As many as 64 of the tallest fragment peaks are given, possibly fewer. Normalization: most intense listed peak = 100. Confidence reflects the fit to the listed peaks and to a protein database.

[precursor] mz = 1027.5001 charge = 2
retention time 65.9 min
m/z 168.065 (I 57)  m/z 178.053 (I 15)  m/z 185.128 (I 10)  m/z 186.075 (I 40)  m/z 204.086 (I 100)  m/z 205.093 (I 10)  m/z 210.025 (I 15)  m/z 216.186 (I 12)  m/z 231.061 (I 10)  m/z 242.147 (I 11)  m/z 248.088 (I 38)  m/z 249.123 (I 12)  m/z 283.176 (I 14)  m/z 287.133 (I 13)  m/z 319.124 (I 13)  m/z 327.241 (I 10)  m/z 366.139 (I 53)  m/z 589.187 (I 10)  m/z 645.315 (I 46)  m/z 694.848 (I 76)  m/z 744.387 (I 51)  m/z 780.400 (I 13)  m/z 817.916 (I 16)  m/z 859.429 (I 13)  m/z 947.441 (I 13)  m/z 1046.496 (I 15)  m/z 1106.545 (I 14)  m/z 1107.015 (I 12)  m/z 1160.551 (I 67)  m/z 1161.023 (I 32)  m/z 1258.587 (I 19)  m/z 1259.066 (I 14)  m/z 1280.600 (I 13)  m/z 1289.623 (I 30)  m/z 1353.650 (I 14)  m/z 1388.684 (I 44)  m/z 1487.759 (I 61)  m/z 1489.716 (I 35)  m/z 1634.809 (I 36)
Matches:
  ALGISPFHEHAEVVFTAND (prob. 0.90)
Chemical formula: C93H136N24O29
Mass error: -2.4 ppm
Explained intensity: 46%
Backbone bonds with an ion: 8 of 18
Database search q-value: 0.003
Protein match: Transthyretin (TTR, P02766)
Residues: 101-119
Order not fixed by the main ion series: A1-L2, I4-E12, N18-D19
Ion assignments:
- y2, 248.088
- y3, 319.124
- b2, 185.128
- b3, 242.147
- b12, 1289.623
- b12(2+), 645.315
- b13, 1388.684
- b13(2+), 694.848
- b14, 1487.759
- b14(2+), 744.387
- b15, 1634.809
- b15(2+), 817.916
- y2-17, 231.061
- y9-18, 947.441
- b16-18(2+), 859.429
- internal FT, 249.123
- internal TAN, 287.133

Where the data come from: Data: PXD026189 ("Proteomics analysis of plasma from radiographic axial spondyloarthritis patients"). The sample originates from Homo sapiens. Conditions of this sample: material: depleted plasma; treatment: adalimumab; clinical group: axial spondyloarthritis, responder. The digestion used trypsin. What were the spectra measured on? Q Exactive HF.